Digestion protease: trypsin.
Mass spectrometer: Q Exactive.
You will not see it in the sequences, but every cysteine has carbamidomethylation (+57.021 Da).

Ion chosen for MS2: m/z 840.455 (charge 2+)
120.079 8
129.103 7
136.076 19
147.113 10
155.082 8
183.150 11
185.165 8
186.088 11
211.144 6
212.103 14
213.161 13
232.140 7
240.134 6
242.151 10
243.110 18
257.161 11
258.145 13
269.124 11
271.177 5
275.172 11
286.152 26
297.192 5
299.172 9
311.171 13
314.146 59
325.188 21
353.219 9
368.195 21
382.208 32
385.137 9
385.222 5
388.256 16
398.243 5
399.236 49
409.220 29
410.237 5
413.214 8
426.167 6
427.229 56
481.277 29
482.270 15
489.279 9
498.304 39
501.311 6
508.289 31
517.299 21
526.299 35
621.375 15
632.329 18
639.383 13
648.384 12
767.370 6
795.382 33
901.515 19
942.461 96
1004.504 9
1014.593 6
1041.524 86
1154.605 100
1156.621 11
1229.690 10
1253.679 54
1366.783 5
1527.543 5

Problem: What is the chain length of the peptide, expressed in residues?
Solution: 16 residues long.

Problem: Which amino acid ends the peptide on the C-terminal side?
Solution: Lysine (K)

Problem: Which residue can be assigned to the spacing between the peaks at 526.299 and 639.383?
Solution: The residue matching the gap of 113.084 is leucine or isoleucine (L/I), residue mass 113.084.

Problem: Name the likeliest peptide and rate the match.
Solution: GAGGALVLVFYDELQK
Assignment confidence: 99%

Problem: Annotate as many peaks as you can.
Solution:
y1 147.11
y2 275.17
y3 388.26
y4 517.30
y5 632.33
y6 795.38
y7 942.46
y8 1041.52
y9 1154.61
y10 1253.68
b3 186.09
b4 243.11
b5 314.15
b6 427.23
b7 526.30
b8 639.38
y1-H2O 129.10
y2-H2O 257.16
y2-NH3 258.15
b6-H2O 409.22
b7-H2O 508.29
b8-H2O 621.38
a5 286.15
a6 399.24
a7 498.30
internal LV-CO 185.17
internal LV 213.16
internal LQ 242.15
internal GGAL 299.17
internal FYD 426.17
imm F 120.08
imm Y 136.08

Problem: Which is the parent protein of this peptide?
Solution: ADP/ATP translocase (PF3D7_1037300, Q8IJ34), residues 284 to 299.

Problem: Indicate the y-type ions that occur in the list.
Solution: y1, y2, y3, y4, y5, y6, y7, y8, y9 and y10.

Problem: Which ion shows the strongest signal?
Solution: The peak at m/z 1154.605 is the ion y9, which here means the last 9 residues (LVFYDELQK), charge 1+.